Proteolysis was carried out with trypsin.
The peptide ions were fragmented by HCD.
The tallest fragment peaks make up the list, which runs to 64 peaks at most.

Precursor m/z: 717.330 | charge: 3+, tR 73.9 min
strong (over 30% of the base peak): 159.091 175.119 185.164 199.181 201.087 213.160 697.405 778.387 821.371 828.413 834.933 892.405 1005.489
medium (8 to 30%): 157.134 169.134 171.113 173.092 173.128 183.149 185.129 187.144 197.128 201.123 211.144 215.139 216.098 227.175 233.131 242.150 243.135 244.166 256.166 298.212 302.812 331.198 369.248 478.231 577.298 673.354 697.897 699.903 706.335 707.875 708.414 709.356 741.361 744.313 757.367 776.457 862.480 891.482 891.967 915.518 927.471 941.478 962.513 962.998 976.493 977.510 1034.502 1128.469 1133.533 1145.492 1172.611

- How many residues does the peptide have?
  It has 20 residues.

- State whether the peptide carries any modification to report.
  Yes, this peptide has oxidation on M17.

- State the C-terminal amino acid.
  K, lysine.

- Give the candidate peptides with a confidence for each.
  1. AELGNSGDWSQIADEVM(ox)SPK (prob. 0.99)

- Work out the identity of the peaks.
  159.09,imm. W
173.09,a2
201.09,b2
244.17,y2
331.20,y3
478.23,y4
577.30,y5
706.34,y6
744.31,b8
757.37,y7-CH4SO
821.37,y7
828.41,y8-CH4SO
892.41,y8
1005.49,y9
1128.47,b11-NH3
1133.53,y10
1145.49,b11

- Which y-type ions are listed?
  y2, y3, y4, y5, y6, y7, y8, y9 and y10.